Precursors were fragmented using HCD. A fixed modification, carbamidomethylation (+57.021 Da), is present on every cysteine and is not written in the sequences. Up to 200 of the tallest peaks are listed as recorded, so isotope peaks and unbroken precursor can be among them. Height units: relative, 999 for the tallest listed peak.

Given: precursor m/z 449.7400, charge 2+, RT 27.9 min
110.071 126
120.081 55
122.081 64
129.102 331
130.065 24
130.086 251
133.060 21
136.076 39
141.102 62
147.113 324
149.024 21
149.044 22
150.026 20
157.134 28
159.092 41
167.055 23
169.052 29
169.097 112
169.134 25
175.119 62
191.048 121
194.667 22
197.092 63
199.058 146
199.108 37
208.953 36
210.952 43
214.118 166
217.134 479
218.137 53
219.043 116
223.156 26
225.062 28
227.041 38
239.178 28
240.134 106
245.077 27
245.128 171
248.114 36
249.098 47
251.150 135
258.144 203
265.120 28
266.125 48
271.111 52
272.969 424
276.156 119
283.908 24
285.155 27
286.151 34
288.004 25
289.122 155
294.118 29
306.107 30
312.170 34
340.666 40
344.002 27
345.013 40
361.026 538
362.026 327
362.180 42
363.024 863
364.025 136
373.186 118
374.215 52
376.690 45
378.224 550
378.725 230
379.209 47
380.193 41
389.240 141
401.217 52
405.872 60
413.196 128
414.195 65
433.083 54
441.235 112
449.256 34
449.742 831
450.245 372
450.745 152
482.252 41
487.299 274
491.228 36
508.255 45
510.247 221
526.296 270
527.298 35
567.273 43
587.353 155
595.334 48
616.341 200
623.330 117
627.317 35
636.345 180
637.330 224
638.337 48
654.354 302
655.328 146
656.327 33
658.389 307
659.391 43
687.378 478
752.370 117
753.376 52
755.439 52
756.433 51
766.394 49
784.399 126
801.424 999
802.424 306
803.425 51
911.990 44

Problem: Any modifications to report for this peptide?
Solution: Negative.

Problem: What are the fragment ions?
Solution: 147.113 is y1 +K | 276.156 is y2 +E | 389.240 is y3 +L | 526.296 is y4 +H | 654.354 is y5 +Q | 801.424 is y6 +F | 401.217 is y6^2 | 245.128 is b2 +PF | 373.186 is b3 +Q | 510.247 is b4 +H | 623.330 is b5 +L | 312.170 is b5^2 | 752.370 is b6 +E | 376.690 is b6^2 | 129.102 is y1-H2O | 130.086 is y1-NH3 | 258.144 is y2-H2O | 636.345 is y5-H2O | 637.330 is y5-NH3 | 784.399 is y6-NH3 | 217.134 is a2 | 482.252 is a4 | 595.334 is a5 | 441.235 is p-NH3^2 | 449.742 is p^2 | 362.180 is internal HLE-H2O | 379.209 is internal QHL | 380.193 is internal HLE | 413.196 is internal FQH | 508.255 is internal QHLE | 110.071 is H immonium | 120.081 is F immonium | 218.137 is a2 isotope | 414.195 is internal FQH isotope | 450.245 is p^2 isotope | 450.745 is p^2 2nd isotope | 527.298 is y4 isotope | 638.337 is y5-NH3 isotope | 753.376 is b6 isotope | 802.424 is y6 isotope | 803.425 is y6 2nd isotope

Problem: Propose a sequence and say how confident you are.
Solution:
  PFQHLEK (highly likely, 90%)

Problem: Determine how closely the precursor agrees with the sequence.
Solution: Calculation gives m/z 449.7427, hence an error of -6.0 ppm.

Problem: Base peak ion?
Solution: Identity of m/z 801.424: y6 - the last 6 residues (FQHLEK), charge 1+.

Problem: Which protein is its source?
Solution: Coatomer subunit gamma-2 (COPG2, Q9UBF2), residues 18 to 24; the same sequence is also encoded elsewhere (other genes: 1).

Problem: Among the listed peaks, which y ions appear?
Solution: y1, y2, y3, y4, y5 and y6.